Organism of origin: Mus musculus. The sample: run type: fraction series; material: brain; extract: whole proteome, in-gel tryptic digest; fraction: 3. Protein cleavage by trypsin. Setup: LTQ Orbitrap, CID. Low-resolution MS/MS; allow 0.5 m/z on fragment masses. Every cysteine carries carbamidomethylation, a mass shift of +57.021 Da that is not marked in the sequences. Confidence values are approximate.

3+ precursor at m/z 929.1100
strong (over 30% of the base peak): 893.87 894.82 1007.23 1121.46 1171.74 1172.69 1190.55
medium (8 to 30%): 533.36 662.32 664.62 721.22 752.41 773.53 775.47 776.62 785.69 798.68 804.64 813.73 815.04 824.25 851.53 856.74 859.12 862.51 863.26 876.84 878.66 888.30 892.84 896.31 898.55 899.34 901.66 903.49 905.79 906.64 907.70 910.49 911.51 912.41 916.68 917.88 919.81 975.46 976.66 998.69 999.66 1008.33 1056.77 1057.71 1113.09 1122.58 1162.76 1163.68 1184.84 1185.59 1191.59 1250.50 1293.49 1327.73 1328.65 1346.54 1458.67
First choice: SIDKTEVCPWEIHSQSLLEDENR
Chance of being right: 99%
Elemental formula: C118H185N33O43S; Monoisotopic mass: 2784.3025 Da; Explained intensity: 38%; Bonds covered: 16 of 22; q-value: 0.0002; Protein match: Metabotropic glycine receptor (Gpr158, Q8C419)
Labelled peaks: 1171.74 [y19^2+], 1007.23 [y16^2+], 1190.55 [y10], 1121.46 [y18^2+], 824.25 [y20^3+], 1191.59 [y10 13C], 1327.73 [y11], 1056.77 [y17^2+], 975.46 [y8], 664.62 [y11^2+ or b11-18^2+], 773.53 [b7], 798.68 [b13^2+], 878.66 [y14^2+], 775.47 [y6], 1328.65 [y11 13C], 888.30 [y7], 1184.84 [b20^2+], 976.66 [y8 13C], 785.69 [y13^2+], 1293.49 [y21^2+], 533.36 [y4], 1458.67 [b12], 662.32 [y5]